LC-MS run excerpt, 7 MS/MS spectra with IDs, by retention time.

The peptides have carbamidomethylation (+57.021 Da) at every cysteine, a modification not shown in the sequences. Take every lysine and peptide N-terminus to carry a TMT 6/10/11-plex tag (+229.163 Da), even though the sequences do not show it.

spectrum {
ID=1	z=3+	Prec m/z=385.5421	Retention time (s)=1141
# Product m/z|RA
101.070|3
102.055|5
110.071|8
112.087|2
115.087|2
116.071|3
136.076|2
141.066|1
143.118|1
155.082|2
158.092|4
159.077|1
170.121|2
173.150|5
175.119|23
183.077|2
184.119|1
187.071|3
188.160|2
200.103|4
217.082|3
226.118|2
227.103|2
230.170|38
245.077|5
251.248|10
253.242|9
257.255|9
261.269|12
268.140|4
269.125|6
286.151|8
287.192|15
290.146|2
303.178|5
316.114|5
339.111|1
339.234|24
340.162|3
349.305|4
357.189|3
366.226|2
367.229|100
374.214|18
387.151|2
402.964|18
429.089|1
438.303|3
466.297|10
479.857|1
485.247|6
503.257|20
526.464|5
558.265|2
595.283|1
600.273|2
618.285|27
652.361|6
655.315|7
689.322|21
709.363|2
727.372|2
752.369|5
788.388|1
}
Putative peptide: HVADEAQR - 99%
Modified residues: only the fixed ones
Formula: C45[13C]4H80N15[15N]O16
Explained intensity: 71%
Bond coverage: 7 of 7
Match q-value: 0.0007
Stretches of unproven order: none
Annotation: [(101.07, "immonium Q"), (102.06, "immonium E"), (110.07, "immonium H"), (112.09, "immonium R-NH3"), (158.09, "y1-NH3"), (159.08, "int. AD-CO"), (175.12, "y1"), (184.12, "b1^2+"), (187.07, "int. AD"), (200.10, "int. AQ"), (217.08, "int. DE-CO"), (230.17, "tag ion"), (245.08, "int. DE"), (286.15, "y2-NH3"), (303.18, "y2"), (316.11, "int. ADE"), (339.23, "a1"), (357.19, "y3-NH3"), (367.23, "b1"), (374.21, "y3"), (387.15, "int. ADEA"), (438.30, "a2"), (466.30, "b2"), (485.25, "y4-H2O"), (503.26, "y4"), (600.27, "y5-H2O"), (618.29, "y5"), (652.36, "b4"), (689.32, "y6"), (788.39, "y7")]

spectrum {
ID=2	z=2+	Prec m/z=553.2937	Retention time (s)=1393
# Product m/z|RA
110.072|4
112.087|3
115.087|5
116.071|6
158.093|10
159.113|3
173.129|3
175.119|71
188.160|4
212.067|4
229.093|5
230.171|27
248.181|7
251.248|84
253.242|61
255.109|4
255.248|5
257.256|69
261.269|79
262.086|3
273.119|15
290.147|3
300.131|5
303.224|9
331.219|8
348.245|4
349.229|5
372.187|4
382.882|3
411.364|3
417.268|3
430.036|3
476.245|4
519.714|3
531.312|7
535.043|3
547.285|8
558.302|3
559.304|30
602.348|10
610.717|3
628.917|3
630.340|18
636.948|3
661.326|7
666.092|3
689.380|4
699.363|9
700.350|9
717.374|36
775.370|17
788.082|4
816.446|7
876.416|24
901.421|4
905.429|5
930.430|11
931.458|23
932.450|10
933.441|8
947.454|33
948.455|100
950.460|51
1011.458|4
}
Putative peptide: TNNASVDR - 99%
Modified residues: only the fixed ones
Formula: C41[13C]4H77N14[15N]O17
Explained intensity: 35%
Bond coverage: 7 of 7
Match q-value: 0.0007
Stretches of unproven order: none
Annotation: [(112.09, "immonium R-NH3"), (158.09, "y1-NH3"), (175.12, "y1"), (230.17, "tag ion"), (273.12, "y2-NH3"), (290.15, "y2"), (300.13, "int. NNA"), (303.22, "a1"), (331.22, "b1"), (372.19, "y3-NH3"), (417.27, "a2"), (476.25, "y4"), (531.31, "a3"), (547.29, "y5"), (559.30, "b3"), (602.35, "a4"), (630.34, "b4"), (661.33, "y6"), (689.38, "a5"), (699.36, "b5-H2O"), (700.35, "b5-NH3"), (717.37, "b5"), (775.37, "y7"), (816.45, "b6"), (931.46, "b7")]

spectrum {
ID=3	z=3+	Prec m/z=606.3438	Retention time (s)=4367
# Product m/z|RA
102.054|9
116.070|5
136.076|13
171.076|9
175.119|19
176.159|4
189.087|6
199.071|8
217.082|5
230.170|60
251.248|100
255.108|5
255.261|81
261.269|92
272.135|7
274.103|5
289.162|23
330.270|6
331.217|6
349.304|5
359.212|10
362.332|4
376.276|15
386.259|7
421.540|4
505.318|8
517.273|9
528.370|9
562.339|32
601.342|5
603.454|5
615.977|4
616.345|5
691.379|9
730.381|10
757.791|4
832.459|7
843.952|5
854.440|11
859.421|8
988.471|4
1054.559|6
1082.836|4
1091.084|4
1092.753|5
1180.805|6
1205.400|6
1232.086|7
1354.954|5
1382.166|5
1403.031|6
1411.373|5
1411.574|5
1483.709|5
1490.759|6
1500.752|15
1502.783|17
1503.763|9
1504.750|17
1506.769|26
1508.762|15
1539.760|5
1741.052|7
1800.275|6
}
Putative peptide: EIKEENVVENR - 90%
Modified residues: only the fixed ones
Formula: C72[13C]8H135N19[15N]2O26
Explained intensity: 21%
Bond coverage: 8 of 10
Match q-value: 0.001
Stretches of unproven order: I2-K3, V8-E9
Annotation: [(102.05, "immonium E"), (175.12, "y1"), (230.17, "tag ion"), (272.14, "y2-NH3"), (289.16, "y2"), (331.22, "a1"), (359.21, "b1"), (517.27, "y4"), (601.34, "b6^2+"), (616.35, "y5"), (730.38, "y6"), (859.42, "y7"), (988.47, "y8")]

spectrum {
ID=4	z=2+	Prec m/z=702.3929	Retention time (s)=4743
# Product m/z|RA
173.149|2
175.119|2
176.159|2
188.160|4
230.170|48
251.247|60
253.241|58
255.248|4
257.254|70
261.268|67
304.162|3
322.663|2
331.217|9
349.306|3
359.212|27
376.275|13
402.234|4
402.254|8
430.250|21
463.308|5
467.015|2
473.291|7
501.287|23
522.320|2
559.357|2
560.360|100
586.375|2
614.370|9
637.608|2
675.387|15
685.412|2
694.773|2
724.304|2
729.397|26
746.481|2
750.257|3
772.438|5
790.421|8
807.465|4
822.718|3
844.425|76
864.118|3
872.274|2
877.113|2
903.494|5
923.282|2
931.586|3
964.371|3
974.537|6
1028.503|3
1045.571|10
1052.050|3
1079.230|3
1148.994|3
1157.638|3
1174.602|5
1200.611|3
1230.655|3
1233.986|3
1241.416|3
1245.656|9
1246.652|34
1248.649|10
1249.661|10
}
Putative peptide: EAALDDPSK - 99%
Modified residues: only the fixed ones
Formula: C55[13C]8H104N12[15N]2O21
Explained intensity: 50%
Bond coverage: 8 of 8
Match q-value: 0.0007
Stretches of unproven order: none
Annotation: [(230.17, "tag ion"), (331.22, "a1"), (359.21, "b1"), (376.28, "y1"), (402.25, "a2"), (430.25, "b2"), (463.31, "y2"), (473.29, "a3"), (501.29, "b3"), (560.36, "y3"), (586.38, "a4"), (614.37, "b4"), (675.39, "y4"), (729.40, "b5"), (790.42, "y5"), (844.43, "b6"), (903.49, "y6"), (974.54, "y7"), (1028.50, "b8"), (1045.57, "y8")]

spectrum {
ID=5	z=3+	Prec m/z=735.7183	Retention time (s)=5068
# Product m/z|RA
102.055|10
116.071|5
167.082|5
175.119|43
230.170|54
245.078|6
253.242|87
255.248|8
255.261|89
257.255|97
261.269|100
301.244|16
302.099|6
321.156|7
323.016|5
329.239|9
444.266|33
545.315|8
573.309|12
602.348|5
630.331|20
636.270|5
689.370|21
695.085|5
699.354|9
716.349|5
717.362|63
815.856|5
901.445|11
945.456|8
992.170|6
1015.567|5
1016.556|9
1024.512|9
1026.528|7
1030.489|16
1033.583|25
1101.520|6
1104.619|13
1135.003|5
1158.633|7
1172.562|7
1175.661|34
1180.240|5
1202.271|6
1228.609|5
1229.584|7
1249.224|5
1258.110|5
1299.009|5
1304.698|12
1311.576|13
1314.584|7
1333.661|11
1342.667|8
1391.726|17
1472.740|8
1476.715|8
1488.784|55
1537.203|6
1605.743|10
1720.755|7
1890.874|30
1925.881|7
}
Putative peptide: VDEGSPSEAAGLKESDR - 99%
Modified residues: only the fixed ones
Formula: C86[13C]8H155N23[15N]2O35
Explained intensity: 47%
Bond coverage: 13 of 16
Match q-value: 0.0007
Stretches of unproven order: K13-D16
Annotation: [(102.06, "immonium E"), (175.12, "y1"), (230.17, "tag ion"), (301.24, "a1"), (302.10, "int. DEG"), (329.24, "b1"), (444.27, "b2"), (545.32, "a3"), (573.31, "b3"), (630.33, "b4"), (689.37, "a5"), (699.35, "b5-H2O"), (717.36, "b5"), (901.45, "b7"), (1015.57, "y7-H2O"), (1016.56, "y7-NH3"), (1030.49, "b8"), (1033.58, "y7"), (1101.52, "b9"), (1104.62, "y8"), (1158.63, "y9-NH3"), (1172.56, "b10"), (1175.66, "y9"), (1229.58, "b11"), (1304.70, "y10"), (1342.67, "b12"), (1391.73, "y11"), (1488.78, "y12")]

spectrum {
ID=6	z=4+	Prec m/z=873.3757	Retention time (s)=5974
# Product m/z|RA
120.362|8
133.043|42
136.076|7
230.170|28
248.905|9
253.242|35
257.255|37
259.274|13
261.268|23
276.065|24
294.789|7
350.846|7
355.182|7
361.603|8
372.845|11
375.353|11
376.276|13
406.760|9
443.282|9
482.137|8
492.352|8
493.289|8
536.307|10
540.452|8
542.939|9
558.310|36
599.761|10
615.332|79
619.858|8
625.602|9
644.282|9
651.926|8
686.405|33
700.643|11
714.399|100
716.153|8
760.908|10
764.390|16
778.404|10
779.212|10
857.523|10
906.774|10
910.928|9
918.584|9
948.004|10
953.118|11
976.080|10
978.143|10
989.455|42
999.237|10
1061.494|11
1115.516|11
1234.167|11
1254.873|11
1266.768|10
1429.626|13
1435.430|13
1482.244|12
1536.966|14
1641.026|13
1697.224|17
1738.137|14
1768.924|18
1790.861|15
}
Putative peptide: VNDGVCDCCDGTDEDAGRIECVNNCK - 90%
Modified residues: only the fixed ones
Formula: C129[13C]8H222N40[15N]2O54S5
Explained intensity: 40%
Bond coverage: 8 of 25
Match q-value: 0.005
Stretches of unproven order: V1-N2, C6-D7, C8-V22
Annotation: [(133.04, "immonium C(cam)"), (230.17, "tag ion"), (376.28, "y1"), (443.28, "b2"), (536.31, "y2"), (558.31, "b3"), (615.33, "b4"), (686.41, "a5"), (714.40, "b5"), (764.39, "y4"), (989.46, "b7")]

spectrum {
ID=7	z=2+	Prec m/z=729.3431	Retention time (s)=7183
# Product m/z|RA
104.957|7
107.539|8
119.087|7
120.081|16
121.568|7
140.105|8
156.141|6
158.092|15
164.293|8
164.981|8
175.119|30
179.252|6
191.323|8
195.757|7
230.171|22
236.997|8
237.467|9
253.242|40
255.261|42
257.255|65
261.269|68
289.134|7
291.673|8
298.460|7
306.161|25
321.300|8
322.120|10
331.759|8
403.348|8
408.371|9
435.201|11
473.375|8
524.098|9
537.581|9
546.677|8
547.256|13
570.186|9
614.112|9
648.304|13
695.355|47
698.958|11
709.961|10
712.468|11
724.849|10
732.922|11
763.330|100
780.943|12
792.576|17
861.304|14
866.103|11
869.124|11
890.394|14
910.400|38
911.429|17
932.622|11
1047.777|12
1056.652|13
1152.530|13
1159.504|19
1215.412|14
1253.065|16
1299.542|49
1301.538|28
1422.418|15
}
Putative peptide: SDDTDFIEMR - 99%
Modified residues: only the fixed ones
Formula: C58[13C]4H97N14[15N]O23S
Explained intensity: 33%
Bond coverage: 7 of 9
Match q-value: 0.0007
Stretches of unproven order: S1-D3
Annotation: [(120.08, "immonium F"), (158.09, "y1-NH3"), (175.12, "y1"), (230.17, "tag ion"), (289.13, "y2-NH3"), (306.16, "y2"), (435.20, "y3"), (547.26, "b3"), (648.30, "b4"), (695.36, "y5"), (763.33, "b5"), (910.40, "b6"), (911.43, "y7"), (1152.53, "b8")]

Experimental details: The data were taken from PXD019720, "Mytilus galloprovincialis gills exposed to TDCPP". Organism(s): Mytilus galloprovincialis. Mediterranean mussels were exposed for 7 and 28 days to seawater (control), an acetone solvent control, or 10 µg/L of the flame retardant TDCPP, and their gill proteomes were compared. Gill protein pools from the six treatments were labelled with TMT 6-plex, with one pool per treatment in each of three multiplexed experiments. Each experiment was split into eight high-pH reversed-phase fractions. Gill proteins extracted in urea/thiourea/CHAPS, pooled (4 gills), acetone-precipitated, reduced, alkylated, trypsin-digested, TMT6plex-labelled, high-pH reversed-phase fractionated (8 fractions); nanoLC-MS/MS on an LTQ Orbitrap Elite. Conditions of this sample: run type: fraction series; material: gills; mixed conditions: control, solvent control (acetone) and TDCPP 10 µg/L at 7 and 28 days; extract: high pH reversed-phase peptide fraction; fraction: fraction 1. Enzymatic digestion was performed using trypsin. The peptides were measured on LTQ Orbitrap Elite.